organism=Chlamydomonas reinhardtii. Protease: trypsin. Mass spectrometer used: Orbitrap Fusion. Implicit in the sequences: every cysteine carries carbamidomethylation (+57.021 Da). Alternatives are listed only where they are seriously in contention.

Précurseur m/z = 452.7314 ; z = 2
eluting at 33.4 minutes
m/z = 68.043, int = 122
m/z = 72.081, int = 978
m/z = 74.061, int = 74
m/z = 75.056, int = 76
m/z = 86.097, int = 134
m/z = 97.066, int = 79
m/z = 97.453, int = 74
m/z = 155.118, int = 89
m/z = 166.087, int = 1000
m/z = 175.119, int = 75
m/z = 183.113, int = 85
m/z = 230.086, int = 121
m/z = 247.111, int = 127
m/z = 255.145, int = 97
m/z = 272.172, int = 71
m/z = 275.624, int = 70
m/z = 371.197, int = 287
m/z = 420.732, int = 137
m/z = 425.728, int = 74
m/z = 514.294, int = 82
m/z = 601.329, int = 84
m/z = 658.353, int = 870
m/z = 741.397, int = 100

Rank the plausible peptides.
VM(+15.99)GSELPR - 99%

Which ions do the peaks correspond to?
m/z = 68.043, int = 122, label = n/a
m/z = 72.081, int = 978, label = immonium V
m/z = 74.061, int = 74, label = n/a
m/z = 75.056, int = 76, label = n/a
m/z = 86.097, int = 134, label = immonium L/I
m/z = 97.066, int = 79, label = n/a
m/z = 97.453, int = 74, label = n/a
m/z = 155.118, int = 89, label = n/a
m/z = 166.087, int = 1000, label = n/a
m/z = 175.119, int = 75, label = y1
m/z = 183.113, int = 85, label = b2-CH4SO
m/z = 230.086, int = 121, label = n/a
m/z = 247.111, int = 127, label = b2
m/z = 255.145, int = 97, label = y2-NH3
m/z = 272.172, int = 71, label = y2
m/z = 275.624, int = 70, label = n/a
m/z = 371.197, int = 287, label = n/a
m/z = 420.732, int = 137, label = precursor-CH4SO^2+
m/z = 425.728, int = 74, label = n/a
m/z = 514.294, int = 82, label = y4
m/z = 601.329, int = 84, label = y5
m/z = 658.353, int = 870, label = y6
m/z = 741.397, int = 100, label = n/a

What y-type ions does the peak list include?
y1, y2, y4, y5 and y6.

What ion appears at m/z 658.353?
The signal at m/z 658.353 is annotated y6: the last 6 residues (GSELPR), charge 1+.